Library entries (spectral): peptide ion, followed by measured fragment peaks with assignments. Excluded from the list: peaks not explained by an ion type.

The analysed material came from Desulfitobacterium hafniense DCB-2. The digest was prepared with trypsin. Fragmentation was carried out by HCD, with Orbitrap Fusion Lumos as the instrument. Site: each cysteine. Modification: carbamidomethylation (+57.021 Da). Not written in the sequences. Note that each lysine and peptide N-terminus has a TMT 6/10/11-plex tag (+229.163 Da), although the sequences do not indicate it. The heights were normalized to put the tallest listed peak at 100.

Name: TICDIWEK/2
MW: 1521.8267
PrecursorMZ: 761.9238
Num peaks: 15
230.171 100 tag ion
303.224 10 a(1)
331.219 19 b(1)
376.277 78 y(1)
389.150 10 int. ICD
444.304 10 b(2)
487.310 21 y(2)-18
505.320 10 y(2)
691.400 18 y(3)
719.362 66 b(4)
804.486 11 y(4)
832.447 16 b(5)
1018.525 10 b(6)
1079.540 11 y(6)
1147.569 9 b(7)
Match confidence: very strong, 99%

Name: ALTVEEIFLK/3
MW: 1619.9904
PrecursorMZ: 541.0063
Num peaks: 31
102.055 20 Imm-E
120.081 46 Imm-F
197.129 4 int. LT-18
215.140 4 int. LT
229.119 3 int. VE
230.171 33 tag ion
241.083 7 int. EE-18
243.135 2 int. EI
259.093 10 int. EE
273.213 4 a(1)
301.208 13 b(1)
359.251 3 y(1)-17
376.277 91 y(1)
386.298 3 a(2)
414.293 18 b(2)
487.345 3 a(3)
489.361 81 y(2)
497.331 15 b(3)-18
515.341 48 b(3)
586.415 7 a(4)
596.399 8 b(4)-18
614.409 44 b(4)
636.430 70 y(3)
715.457 9 a(5)
743.452 76 b(5)
749.515 6 y(4)
844.499 18 a(6)
872.495 100 b(6)
878.555 3 y(5)
957.586 3 a(7)
985.579 10 b(7)
Match confidence: very strong, 99%